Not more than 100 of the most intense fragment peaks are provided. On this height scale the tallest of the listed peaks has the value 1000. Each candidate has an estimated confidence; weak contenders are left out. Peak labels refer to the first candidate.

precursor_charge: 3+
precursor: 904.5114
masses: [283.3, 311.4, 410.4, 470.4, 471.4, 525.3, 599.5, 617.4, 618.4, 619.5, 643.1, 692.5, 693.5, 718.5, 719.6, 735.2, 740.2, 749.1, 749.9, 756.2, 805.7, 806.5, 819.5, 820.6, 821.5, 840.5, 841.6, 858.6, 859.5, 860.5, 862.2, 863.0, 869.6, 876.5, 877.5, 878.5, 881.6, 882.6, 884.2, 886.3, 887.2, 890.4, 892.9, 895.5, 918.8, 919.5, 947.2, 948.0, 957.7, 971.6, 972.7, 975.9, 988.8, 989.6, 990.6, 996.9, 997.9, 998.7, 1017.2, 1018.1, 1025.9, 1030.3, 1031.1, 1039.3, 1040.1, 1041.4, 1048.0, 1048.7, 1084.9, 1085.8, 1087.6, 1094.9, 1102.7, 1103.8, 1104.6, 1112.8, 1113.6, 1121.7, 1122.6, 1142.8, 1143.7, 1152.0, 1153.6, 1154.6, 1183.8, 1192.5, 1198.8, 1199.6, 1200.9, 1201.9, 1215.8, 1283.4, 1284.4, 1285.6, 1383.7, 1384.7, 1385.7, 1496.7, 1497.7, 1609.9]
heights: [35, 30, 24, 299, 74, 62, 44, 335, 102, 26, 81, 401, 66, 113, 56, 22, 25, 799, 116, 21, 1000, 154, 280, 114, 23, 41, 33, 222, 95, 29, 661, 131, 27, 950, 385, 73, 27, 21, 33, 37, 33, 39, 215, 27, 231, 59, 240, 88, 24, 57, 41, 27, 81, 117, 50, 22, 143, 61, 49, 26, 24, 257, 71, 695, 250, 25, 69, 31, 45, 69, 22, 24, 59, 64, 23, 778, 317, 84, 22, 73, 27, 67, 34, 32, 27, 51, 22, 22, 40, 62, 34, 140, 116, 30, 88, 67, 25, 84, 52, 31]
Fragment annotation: b14^2 805.7; y8 876.5; b13^2 749.1; b20-H2O^2 1112.8; b19-H2O^2 1039.3; b15^2 862.2; b12^2 692.5; y8+i 877.5; y5 617.4; y4 470.4; y7 819.5; b17^2 947.2; b16^2 918.8; y8-H2O 858.6; y16^2 892.9; b18^2 997.9; b23^2 1283.4; y9 989.6; y7+i 820.6; y6 718.5; y5+i 618.4; b12 1383.7; b20^2 1121.7; b13 1496.7; b18-H2O^2 988.8; b11^2 643.1; y4+i 471.4; b12+i 1384.7; b4 525.3; y10 1102.7; y9-H2O 971.6; y6+i 719.6; b13+i 1497.7; y9+i 990.6; b7 840.5; b10 1153.6; y11 1215.8; b14 1609.9; y11-NH3 1198.8
Assignment: FYVDPAM(ox)SIIMVIIILGTTFPLLK
Confidence: high
Order not fixed by the main ion series: F1-D4, P5-M7, P21-L23

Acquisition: This sample is of Magallana gigas origin. Experimental condition: material: gill mitochondria; extract: phosphoprotein-enriched mitochondrial proteins. Digestion protease: trypsin. Low-resolution MS/MS; allow 0.5 m/z on fragment masses.